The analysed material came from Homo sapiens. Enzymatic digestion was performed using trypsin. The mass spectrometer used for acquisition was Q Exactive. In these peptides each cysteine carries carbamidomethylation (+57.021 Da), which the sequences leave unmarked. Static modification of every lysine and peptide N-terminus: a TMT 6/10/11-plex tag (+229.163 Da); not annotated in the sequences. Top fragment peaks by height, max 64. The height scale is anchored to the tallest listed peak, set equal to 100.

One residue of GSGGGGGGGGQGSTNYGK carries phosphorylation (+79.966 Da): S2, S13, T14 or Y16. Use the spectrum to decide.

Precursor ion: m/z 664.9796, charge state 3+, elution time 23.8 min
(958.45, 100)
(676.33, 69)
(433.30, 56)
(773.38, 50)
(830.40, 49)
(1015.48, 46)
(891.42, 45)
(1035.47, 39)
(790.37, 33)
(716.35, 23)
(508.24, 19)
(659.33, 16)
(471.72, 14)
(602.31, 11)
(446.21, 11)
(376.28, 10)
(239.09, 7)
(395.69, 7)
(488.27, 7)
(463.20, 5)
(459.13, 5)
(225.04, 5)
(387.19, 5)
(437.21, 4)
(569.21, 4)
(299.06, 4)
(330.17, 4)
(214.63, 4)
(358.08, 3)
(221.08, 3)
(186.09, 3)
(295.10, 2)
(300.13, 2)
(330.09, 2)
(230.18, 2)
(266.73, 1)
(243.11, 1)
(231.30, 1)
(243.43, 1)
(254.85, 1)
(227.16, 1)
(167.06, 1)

The fragment evidence, y4++ at 395.69, y3 at 676.33 and y4 at 790.37, agrees with Y16 but not with T14. With the modification on Y16 there is a fit to y3 at 676.33, y4 at 790.37 and y5 at 891.42; with it on S13 there is not. Judged by b9 at 773.38, b10 at 830.40 and b11 at 958.45, the fit is to Y16 and not to S2. The peptide is GSGGGGGGGGQGSTNY[Phospho]GK; the site is Y16.

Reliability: 99%
What each peak is:
m/z 186.09: int GQ
m/z 243.11: int GGQ
m/z 300.13: int GGGQ
m/z 330.09: int NY[Phospho]-CO
m/z 358.08: int NY[Phospho]
m/z 376.28: y1
m/z 395.69: y4++
m/z 433.30: y2
m/z 437.21: y5-H2O++
m/z 446.21: y5++
m/z 459.13: int TNY[Phospho]
m/z 488.27: b4
m/z 602.31: b6
m/z 659.33: b7
m/z 676.33: y3
m/z 716.35: b8
m/z 773.38: b9
m/z 790.37: y4
m/z 830.40: b10
m/z 891.42: y5
m/z 958.45: b11
m/z 1015.48: b12
m/z 1035.47: y7